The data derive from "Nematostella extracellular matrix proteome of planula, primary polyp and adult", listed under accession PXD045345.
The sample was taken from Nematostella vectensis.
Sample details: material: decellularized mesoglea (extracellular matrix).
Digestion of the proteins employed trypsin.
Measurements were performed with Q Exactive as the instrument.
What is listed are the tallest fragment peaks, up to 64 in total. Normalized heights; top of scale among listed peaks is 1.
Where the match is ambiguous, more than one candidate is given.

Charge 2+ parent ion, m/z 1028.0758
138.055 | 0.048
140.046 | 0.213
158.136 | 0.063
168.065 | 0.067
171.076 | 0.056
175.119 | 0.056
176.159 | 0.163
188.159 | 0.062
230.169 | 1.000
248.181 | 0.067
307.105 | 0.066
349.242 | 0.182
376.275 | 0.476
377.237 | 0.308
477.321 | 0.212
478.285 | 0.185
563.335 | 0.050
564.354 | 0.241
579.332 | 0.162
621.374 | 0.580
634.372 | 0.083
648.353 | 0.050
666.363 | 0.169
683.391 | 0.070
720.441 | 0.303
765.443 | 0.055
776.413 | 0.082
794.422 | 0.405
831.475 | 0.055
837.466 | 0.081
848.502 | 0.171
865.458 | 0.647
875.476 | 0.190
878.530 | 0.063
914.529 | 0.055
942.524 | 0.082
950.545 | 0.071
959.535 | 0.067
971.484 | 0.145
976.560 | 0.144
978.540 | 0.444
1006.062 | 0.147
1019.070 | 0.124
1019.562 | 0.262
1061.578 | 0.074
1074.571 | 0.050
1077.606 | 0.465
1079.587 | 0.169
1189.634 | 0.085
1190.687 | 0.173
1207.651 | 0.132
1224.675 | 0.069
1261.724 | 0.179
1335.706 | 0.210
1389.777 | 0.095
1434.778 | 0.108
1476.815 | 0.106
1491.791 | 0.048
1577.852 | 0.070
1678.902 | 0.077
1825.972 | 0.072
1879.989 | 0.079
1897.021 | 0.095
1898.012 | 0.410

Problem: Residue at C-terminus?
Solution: Lysine [K].

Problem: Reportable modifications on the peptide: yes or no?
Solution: Yes, the peptide carries a TMT 6/10/11-plex tag on the N-terminus and a TMT 6/10/11-plex tag on K15.

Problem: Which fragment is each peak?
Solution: 230.17 -> whole tag, 349.24 -> a1, 376.28 -> y1, 377.24 -> b1, 477.32 -> y2, 478.29 -> b2, 564.35 -> y3, 579.33 -> b3, 621.37 -> y4, 648.35 -> b4-H2O, 666.36 -> b4, 720.44 -> y5, 776.41 -> b5-H2O, 794.42 -> b5, 831.48 -> y6-NH3, 837.47 -> a6, 848.50 -> y6, 865.46 -> b6, 950.55 -> a7, 959.54 -> y7-NH3, 976.56 -> y7, 978.54 -> b7, 1019.07 -> precursor-H2O²⁺, 1019.56 -> precursor-NH3²⁺, 1061.58 -> b8-H2O, 1077.61 -> y8, 1079.59 -> b8, 1189.63 -> b9-H2O, 1190.69 -> y9, 1207.65 -> b9, 1261.72 -> y10, 1335.71 -> b10, 1389.78 -> y11, 1434.78 -> b11, 1476.82 -> y12, 1491.79 -> b12, 1577.85 -> y13, 1678.90 -> y14

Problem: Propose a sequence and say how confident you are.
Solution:
1. (+229.16)-FTTSQAITQQVGSTK(+229.16): 99%

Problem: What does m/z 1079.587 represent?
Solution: That peak, m/z 1079.587, is b8: the first 8 residues (FTTSQAIT), charge 1+.

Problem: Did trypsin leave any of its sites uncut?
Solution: No, none.

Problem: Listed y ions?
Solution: y1, y2, y3, y4, y5, y6, y7, y8, y9, y10, y11, y12, y13 and y14.

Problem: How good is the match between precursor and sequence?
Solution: The computed m/z is 1028.0780; the error is therefore -2.1 ppm.